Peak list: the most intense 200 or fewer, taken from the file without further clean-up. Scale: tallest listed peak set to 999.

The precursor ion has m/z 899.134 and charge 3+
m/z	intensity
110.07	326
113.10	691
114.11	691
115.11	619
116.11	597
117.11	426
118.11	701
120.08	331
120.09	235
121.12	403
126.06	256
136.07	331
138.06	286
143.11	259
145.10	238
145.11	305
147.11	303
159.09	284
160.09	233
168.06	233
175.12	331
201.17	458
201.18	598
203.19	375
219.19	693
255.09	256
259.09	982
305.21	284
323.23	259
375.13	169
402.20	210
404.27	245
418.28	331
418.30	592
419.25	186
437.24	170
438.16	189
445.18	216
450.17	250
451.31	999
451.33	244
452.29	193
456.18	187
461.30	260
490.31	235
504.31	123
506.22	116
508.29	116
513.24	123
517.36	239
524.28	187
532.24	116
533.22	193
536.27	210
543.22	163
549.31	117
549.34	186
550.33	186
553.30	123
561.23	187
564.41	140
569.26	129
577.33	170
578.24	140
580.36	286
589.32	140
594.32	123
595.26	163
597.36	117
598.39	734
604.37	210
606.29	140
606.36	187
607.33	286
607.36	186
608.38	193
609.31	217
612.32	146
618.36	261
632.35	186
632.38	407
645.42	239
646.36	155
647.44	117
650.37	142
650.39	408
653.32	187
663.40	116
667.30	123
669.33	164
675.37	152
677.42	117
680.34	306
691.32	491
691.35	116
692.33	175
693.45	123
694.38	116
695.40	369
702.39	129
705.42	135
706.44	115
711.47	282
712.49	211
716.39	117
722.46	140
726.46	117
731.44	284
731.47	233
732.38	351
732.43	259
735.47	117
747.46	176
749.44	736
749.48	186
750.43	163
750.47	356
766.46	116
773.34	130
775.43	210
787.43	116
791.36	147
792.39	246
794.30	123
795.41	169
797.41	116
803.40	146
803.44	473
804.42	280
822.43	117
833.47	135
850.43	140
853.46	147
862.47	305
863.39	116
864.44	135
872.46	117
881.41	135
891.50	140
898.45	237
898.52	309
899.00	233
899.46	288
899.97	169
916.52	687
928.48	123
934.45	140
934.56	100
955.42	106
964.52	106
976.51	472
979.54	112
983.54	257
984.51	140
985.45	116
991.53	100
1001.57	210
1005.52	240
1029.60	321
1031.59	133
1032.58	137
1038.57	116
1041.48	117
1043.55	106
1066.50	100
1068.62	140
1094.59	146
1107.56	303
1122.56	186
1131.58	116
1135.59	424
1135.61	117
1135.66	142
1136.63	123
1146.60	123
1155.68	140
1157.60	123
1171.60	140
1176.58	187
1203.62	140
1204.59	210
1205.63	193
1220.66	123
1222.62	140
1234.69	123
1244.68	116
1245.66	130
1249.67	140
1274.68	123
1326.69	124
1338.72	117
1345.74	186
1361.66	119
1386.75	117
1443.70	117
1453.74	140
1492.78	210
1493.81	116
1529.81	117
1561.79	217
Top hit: (itraq8)-LMTVPSDSSSSGSSGNWLFK(itraq8)
Probability correct: 90%
PTMs: an iTRAQ 8-plex tag on the N-terminus and an iTRAQ 8-plex tag on K20 | Formula: C104[13C]14H187N29[15N]2O38S | Calculated mass: 2694.3784 Da | Precursor neutral mass: 2694.380 Da
Peaks accounted for:
451.31	y1
598.39	y2
711.47	y3
1068.62	y6
1386.75	y10
418.30	b1
549.34	b2
650.39	b3
749.44	b4
1135.59	b8
1222.62	b9
632.38	b3-H2O
731.44	b4-H2O
1204.59	b9-H2O
159.09	imm. W
305.21	intact tag
113.10	reporter ion
114.11	reporter ion
115.11	reporter ion
116.11	reporter ion
117.11	reporter ion
118.11	reporter ion
121.12	reporter ion

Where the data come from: Species of origin: Arachis hypogaea. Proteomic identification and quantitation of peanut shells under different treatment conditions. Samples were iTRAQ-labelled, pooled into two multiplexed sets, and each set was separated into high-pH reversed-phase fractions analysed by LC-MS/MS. Experimental condition: run type: fraction series; material: shell; extract: high-pH reversed-phase peptide fraction; itraq channels: mixed treatment conditions. Protease: trypsin. Recorded on TripleTOF 5600.